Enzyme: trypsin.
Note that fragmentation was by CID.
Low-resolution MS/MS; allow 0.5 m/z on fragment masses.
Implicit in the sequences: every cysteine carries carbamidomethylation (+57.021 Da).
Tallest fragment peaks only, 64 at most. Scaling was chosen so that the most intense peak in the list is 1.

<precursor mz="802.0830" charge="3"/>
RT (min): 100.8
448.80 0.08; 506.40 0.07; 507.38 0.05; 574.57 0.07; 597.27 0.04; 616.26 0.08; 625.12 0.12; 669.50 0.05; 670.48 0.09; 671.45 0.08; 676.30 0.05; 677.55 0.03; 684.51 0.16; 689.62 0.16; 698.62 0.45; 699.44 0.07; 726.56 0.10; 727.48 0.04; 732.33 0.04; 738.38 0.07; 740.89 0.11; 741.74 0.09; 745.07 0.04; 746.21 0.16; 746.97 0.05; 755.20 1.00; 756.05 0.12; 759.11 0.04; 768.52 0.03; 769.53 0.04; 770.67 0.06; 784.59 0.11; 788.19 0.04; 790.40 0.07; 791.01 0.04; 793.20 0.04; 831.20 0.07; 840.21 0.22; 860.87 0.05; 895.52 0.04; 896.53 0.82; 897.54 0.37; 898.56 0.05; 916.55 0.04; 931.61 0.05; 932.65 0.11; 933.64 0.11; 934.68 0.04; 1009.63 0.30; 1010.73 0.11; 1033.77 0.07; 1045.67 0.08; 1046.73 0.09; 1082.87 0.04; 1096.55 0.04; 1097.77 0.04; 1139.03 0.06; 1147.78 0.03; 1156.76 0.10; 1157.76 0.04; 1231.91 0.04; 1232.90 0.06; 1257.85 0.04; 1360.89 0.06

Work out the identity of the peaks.
b11^2 (625.12); y5 (684.51); b12-18^2 (689.62); b12^2 (698.62); b6 (726.56); b6+i (727.48); b13-18^2 (746.21); b13^2 (755.20); y14^2 (840.21); y7 (896.53); y7+i (897.54); y8 (1009.63); y8+i (1010.73); b9 (1033.77); y17^2 (1046.73); b10 (1147.78); y9 (1156.76); y9+i (1157.76); y10 (1257.85)

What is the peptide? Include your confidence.
KIAFHEPPINTFLPDSTYWK
Confidence in the match: almost certain, 99%

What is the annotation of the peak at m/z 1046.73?
The m/z 1046.73 peak is y17^2, meaning the last 17 residues (FHEPPINTFLPDSTYWK), charge 2+.